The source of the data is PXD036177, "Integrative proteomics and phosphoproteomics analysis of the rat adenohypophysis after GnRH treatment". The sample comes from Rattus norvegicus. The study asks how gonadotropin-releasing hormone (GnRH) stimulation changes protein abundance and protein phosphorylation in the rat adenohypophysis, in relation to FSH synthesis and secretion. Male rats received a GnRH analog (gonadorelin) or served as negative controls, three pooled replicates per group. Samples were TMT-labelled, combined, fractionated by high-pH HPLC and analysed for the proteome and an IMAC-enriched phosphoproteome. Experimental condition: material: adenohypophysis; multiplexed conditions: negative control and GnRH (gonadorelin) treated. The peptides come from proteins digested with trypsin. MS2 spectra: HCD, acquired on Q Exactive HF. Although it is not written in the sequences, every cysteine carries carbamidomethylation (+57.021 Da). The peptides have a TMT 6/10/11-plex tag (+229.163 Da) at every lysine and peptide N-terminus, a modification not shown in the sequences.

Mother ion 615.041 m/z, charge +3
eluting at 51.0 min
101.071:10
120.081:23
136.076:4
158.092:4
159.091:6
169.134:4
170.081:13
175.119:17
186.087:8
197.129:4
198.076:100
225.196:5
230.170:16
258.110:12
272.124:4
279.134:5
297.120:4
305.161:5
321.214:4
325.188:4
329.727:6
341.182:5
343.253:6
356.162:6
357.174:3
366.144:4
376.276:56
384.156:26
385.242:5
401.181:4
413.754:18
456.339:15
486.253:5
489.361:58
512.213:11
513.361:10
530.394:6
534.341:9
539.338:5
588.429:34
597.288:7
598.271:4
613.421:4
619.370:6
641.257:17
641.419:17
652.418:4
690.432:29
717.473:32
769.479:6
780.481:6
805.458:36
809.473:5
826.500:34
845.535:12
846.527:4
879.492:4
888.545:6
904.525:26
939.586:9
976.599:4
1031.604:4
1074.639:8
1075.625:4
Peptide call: LIGQQGLVDGVFLVR (secure, 99%)
Elemental formula: C82[13C]4H144N21[15N]O22 | Calculated monoisotopic mass: 1842.0930 Da | Intensity explained: 35% | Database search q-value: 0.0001 | Stretches of unproven order: G10-V11, F12-V14
Fragment assignments: 175.12 y1; 534.34 y4; 690.43 y6; 805.46 y7; 904.53 y8; 1074.64 y10; 343.25 b1; 456.34 b2; 513.36 b3; 641.42 b4; 769.48 b5; 826.50 b6; 939.59 b7; 158.09 y1-NH3; 809.47 b6-NH3; 613.42 a4; 272.12 int. VDG; 101.07 immonium Q; 120.08 immonium F; 230.17 tag ion